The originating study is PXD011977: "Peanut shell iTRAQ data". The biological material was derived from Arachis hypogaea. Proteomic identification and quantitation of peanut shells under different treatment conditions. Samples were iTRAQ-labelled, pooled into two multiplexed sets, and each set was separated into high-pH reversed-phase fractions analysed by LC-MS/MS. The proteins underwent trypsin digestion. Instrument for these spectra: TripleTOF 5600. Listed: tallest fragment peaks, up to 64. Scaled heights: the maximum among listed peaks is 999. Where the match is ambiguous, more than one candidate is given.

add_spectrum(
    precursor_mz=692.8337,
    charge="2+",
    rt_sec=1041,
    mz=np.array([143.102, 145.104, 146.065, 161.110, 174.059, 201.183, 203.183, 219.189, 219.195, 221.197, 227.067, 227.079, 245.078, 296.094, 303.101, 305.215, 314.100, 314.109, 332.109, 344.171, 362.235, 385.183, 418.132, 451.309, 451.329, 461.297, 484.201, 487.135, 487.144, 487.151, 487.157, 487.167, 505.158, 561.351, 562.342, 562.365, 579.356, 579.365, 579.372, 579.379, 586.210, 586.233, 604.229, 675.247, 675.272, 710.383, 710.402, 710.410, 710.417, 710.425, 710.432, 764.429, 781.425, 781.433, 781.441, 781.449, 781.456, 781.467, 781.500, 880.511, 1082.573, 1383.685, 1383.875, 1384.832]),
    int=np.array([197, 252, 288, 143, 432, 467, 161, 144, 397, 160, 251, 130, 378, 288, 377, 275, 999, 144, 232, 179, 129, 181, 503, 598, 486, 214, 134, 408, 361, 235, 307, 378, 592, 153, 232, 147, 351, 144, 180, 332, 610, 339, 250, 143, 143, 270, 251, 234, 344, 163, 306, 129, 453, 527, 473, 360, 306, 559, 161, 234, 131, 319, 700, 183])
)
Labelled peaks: 314.100: internal-EDS-18, 586.210: b5-18, 505.158: b4, 418.132: b3, 174.059: b1, 303.101: b2, 710.417: y3, 579.379: y2, 781.456: y4, 146.065: a1, 305.215: intact tag, 604.229: b5, 487.151: b4-18, 880.511: y5, 332.109: internal-EDS, 562.342: y2-17, 675.272: b6, 1082.573: y7, 764.429: y4-17
What it could be: {"[Acetyl]-MEDSVAMQK[iTRAQ8plex]": "firm"}
Calculated mass: 1383.6681 Da | Error: -11.0 ppm | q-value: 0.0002 | Source protein: type I protein arginine methyltransferase (Ahy_A04g020799, A0A445DIK1) | Position in protein: 1-9 | Species: Arachis hypogaea | Precursor neutral mass: 1383.653 Da | Residues the ladder does not order: Q8-K9